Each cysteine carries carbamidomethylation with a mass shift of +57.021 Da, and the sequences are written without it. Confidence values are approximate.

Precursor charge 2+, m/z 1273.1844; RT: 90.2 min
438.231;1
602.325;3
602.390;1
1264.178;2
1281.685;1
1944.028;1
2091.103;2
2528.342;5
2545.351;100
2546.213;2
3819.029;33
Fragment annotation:
b5-NH3	438.23
b6	602.33
precursor-H2O++	1264.18
b13	1281.69
y18	1944.03
y19	2091.10
precursor	2545.35
Suggested sequence: QGVAVFPAQGVQVSPSYLDLLQTK
Match confidence: possible, 60%

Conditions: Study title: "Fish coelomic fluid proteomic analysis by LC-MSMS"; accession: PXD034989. The digestion used trypsin. The mass spectrometer used for acquisition was timsTOF Pro.